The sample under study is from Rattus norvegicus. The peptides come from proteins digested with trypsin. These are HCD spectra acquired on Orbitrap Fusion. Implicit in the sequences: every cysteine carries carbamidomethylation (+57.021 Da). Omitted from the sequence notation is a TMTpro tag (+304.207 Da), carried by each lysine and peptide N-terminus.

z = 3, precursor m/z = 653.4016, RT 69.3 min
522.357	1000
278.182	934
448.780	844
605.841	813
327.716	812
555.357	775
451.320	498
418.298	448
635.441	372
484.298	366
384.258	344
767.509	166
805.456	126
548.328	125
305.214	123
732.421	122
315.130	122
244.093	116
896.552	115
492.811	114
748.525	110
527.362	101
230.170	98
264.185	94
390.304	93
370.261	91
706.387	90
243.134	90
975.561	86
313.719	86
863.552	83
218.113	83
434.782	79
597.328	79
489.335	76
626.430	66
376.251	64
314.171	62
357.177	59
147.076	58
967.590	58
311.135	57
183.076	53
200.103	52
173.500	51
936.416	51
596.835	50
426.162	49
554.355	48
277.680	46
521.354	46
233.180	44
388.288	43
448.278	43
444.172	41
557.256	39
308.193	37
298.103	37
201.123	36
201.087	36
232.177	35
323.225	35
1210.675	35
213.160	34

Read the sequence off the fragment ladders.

Since the precursor at m/z 653.4016 has charge 3+, its neutral mass is 1957.183 Da.

From the C-terminus, the y series, with water plus one proton (19.018) as its origin:
y1 451.320: +432.302 = K(+304.21)
y2 522.357: +71.037 = A
y3 635.441: +113.084 = L/I
y4 748.525: +113.084 = L/I
y5 863.552: +115.027 = D
From the last y ion to the intact peptide (MH+): 1094.64 = an unassigned stretch

We read the b series from the N-terminus, starting from a proton (1.007):
b1 418.298: +417.291 = L/I with the terminal +304.21
b2 555.357: +137.059 = H
b4 767.509: +212.152 = a mass that would fit L/I + V
b5 896.552: +129.043 = E
b6 967.590: +71.038 = A
b8 1210.675: +243.085 = a mass that would fit D + Q, or E + N, or G + W

Between the cleavages of b 967.590 and y 863.552, by the precursor mass: 128.06 = Q

Sequence with mass gaps: LH[gap 212.152]EAQDLLAK. I and L are not distinguished.

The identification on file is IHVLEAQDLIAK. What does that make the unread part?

212.152: VL, 212.152 by calculation
Its calculated mass is 1957.186 Da, and the precursor gives 1957.183.

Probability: 99%
Marked peaks: 451.320 (y1); 522.357 (y2); 635.441 (y3); 748.525 (y4); 863.552 (y5); 418.298 (b1); 555.357 (b2); 278.182 (b2++); 327.716 (b3++); 767.509 (b4); 384.258 (b4++); 896.552 (b5); 448.780 (b5++); 967.590 (b6); 484.298 (b6++); 548.328 (b7++); 1210.675 (b8); 605.841 (b8++); 596.835 (b8-H2O++); 597.328 (b8-NH3++); 390.304 (a1); 527.362 (a2); 626.430 (a3); 183.076 (internal-EA-H2O); 200.103 (internal-AQ); 201.087 (internal-EA); 213.160 (internal-VL); 243.134 (internal-LE); 244.093 (internal-QD); 314.171 (internal-LEA); 315.130 (internal-AQD); 357.177 (internal-QDL); 444.172 (internal-EAQD); 305.214 (tag ion)